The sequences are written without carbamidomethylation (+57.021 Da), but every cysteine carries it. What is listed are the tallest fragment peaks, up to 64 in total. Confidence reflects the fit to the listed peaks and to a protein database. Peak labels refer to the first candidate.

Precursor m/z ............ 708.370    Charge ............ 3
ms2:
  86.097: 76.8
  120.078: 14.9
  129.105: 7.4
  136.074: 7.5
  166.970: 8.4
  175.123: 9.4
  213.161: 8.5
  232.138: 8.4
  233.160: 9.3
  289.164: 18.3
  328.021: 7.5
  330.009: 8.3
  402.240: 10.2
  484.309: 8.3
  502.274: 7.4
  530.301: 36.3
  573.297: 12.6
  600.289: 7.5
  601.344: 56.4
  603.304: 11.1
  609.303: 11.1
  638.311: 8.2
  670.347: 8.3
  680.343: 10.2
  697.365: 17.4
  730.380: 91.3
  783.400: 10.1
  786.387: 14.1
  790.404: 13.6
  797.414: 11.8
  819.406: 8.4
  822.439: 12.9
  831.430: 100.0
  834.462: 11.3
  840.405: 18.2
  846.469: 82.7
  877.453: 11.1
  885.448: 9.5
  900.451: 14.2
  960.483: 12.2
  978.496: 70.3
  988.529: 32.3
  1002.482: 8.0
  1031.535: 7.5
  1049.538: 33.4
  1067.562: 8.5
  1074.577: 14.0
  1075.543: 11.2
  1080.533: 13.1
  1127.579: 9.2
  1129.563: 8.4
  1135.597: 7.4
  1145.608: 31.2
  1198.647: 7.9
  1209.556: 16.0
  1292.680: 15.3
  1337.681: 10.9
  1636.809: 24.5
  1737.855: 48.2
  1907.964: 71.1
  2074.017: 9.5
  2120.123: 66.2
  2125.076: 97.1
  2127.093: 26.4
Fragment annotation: y2 (232.14), y3 (289.16), y4 (402.24), y5 (530.30), y6 (601.34), y7 (730.38), y8 (831.43), y9 (978.50), y10 (1049.54), b8 (846.47), b10 (1074.58), b11 (1145.61), b11 2+ (573.30), b12 (1292.68), b13 2+ (697.37), b15 2+ (797.41), y9-H2O (960.48), y10-H2O (1031.54), b11-H2O (1127.58), imm(L/I) (86.10), imm(F) (120.08)
Potential peptides:
1) LFLKADGTPMAFTEAQIGGR (confidence 99%)
Mods: none
Calculated monoisotopic mass: 2122.0881 Da
Share of listed intensity explained: 50%
Backbone bonds with an ion: 10 of 19
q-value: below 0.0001
Species: Pseudomonas fluorescens
Stretches of unproven order: L1-T8, P9-M10, G19-R20

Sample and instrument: The sample was obtained from Pseudomonas fluorescens. Digestion: trypsin. The measurements were made on TripleTOF 6600.